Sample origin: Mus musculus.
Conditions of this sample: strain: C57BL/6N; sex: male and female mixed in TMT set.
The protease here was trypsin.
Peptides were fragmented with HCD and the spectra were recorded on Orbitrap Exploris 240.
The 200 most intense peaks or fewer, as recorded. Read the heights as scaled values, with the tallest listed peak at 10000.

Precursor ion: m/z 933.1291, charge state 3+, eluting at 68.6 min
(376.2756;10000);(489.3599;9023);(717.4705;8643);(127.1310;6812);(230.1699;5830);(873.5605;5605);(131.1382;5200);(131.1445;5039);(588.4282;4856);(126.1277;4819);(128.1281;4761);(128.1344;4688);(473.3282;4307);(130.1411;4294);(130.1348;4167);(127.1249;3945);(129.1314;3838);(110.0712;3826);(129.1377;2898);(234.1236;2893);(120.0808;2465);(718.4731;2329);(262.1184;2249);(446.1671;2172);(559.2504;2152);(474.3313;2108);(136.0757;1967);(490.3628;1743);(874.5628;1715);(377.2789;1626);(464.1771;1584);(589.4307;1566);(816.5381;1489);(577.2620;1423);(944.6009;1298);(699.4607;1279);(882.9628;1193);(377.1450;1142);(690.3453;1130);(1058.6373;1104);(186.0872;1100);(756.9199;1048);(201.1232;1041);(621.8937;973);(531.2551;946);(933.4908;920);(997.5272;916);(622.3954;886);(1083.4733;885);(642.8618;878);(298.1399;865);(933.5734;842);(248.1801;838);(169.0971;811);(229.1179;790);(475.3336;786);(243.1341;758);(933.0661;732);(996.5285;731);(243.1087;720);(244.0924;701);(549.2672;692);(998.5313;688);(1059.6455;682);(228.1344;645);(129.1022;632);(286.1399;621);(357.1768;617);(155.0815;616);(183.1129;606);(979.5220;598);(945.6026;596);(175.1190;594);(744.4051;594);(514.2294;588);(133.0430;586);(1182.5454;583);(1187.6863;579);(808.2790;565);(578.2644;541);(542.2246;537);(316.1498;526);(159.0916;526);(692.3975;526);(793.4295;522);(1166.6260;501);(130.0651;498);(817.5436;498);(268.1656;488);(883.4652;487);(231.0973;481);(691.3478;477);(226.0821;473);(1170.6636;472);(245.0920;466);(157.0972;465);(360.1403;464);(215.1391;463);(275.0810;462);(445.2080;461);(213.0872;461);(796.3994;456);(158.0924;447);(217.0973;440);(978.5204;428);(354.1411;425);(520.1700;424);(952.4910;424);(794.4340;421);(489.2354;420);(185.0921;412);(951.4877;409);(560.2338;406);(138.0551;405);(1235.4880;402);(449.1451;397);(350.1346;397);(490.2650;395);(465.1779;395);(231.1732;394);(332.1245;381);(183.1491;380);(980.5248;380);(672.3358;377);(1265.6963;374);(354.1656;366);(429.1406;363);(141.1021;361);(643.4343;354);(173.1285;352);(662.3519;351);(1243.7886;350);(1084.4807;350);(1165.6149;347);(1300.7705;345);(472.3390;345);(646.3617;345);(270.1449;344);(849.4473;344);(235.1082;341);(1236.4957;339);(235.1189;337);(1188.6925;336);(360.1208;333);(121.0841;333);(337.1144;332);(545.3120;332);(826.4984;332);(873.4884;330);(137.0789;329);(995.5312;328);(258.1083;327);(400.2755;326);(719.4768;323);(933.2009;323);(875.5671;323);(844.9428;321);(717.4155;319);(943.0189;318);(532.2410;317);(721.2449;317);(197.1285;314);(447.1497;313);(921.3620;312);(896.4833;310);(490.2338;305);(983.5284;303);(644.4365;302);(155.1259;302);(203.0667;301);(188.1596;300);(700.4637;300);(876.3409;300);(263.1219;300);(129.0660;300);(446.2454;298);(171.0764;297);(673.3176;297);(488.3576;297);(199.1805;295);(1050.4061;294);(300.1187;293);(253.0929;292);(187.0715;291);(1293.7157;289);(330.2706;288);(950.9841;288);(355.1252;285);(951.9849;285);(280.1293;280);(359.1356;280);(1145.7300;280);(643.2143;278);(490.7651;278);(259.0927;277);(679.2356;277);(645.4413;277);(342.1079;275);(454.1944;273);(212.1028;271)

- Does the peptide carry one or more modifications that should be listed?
  Yes, this peptide has carbamidomethylation on C10 and a TMT 6/10/11-plex tag on K23.

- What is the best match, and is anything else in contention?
  1. NFDSLISSNC[+57.0215]TEELENAGVEVLK[+229.1629]: 0.99

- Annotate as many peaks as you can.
  120.0808: imm(F), 121.0841: imm(F) M+1, 126.1277: reporter ion, 127.1249: reporter ion, 127.1310: reporter ion, 128.1281: reporter ion, 128.1344: reporter ion, 129.0660: int. AG, 129.1022: int. GV-28, 129.1314: reporter ion, 129.1377: reporter ion, 130.1348: reporter ion, 130.1411: reporter ion, 131.1382: reporter ion, 131.1445: reporter ion, 133.0430: imm(C(cam)), 157.0972: int. GV, 158.0924: int. NA-28, 173.1285: int. SL-28, 183.1129: int. SL-18, 186.0872: int. NA, 201.1232: int. SL, 203.0667: int. DS, 213.0872: int. TE-18, 215.1391: int. EL-28, 226.0821: int. EN-18, 228.1344: int. AGV, 229.1179: int. VE, 230.1699: whole tag, 231.0973: int. TE, 231.1732: whole tag M+1, 234.1236: a2, 243.1087: int. NAG, 243.1341: int. EL, 244.0924: int. EN, 245.0920: b2-17, 259.0927: int. EE, 262.1184: b2, 263.1219: b2 M+1, 275.0810: int. NC[+57.0215], 286.1399: int. GVE, 298.1399: int. DSL-18, 316.1498: int. DSL, 332.1245: int. FDS-18, 350.1346: int. FDS, 357.1768: int. LEN, 359.1356: b3-18, 360.1208: b3-17, 360.1403: int. TEE, 376.2756: y1, 377.1450: b3, 377.2789: y1 M+1, 446.1671: b4-18, 447.1497: b4-17, 449.1451: int. SSNC[+57.0215], 464.1771: b4, 465.1779: b4 M+1, 489.3599: y2, 490.3628: y2 M+1, 520.1700: int. C[+57.0215]TEE, 549.2672: a5, 559.2504: b5-18, 560.2338: b5-17, 577.2620: b5, 578.2644: b5 M+1, 588.4282: y3, 589.4307: y3 M+1, 662.3519: a6, 672.3358: b6-18, 673.3176: b6-17, 690.3453: b6, 691.3478: b6 M+1, 699.4607: y4-18, 700.4637: y4-18 M+1, 717.4705: y4, 718.4731: y4 M+1, 719.4768: y4 M+2, 816.5381: y5, 817.5436: y5 M+1, 873.5605: y6, 874.5628: y6 M+1, 875.5671: y6 M+2, 944.6009: y7, 945.6026: y7 M+1, 1058.6373: y8, 1059.6455: y8 M+1, 1170.6636: y9-17, 1187.6863: y9, 1188.6925: y9 M+1, 1300.7705: y10